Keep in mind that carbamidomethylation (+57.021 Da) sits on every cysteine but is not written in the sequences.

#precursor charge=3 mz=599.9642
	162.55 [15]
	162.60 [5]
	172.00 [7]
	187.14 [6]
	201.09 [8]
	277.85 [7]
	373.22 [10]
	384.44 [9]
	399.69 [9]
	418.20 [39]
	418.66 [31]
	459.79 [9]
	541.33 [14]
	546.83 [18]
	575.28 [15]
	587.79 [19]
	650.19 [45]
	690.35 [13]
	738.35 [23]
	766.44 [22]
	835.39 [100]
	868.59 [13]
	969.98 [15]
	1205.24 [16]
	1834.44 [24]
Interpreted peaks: 835.39 -> y7; 418.20 -> y7^2+; 738.35 -> y6; 766.44 -> b7-H3PO4; 575.28 -> y5; 373.22 -> y3
Peptide matches:
1) KS(+79.97)LLLDNVPYSDTPR, probability 90%
Modifications: phosphorylation on S2; Elemental formula: C76H125N20O28P; Monoisotopic mass: 1796.8710 Da; Precursor mass error: -0.1 ppm; Backbone bonds with an ion: 4 of 14; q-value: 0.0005; Protein: Complex III assembly factor LYRM7 (lyrm7, A0A6P6KV08); Location: 87-101; Measured neutral mass: 1796.871 Da; Order not fixed by the main ion series: K1-V8, S11-D12, T13-R15

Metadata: The biological material was derived from Carassius carassius. Digest: trypsin. MS/MS acquired on Q Exactive.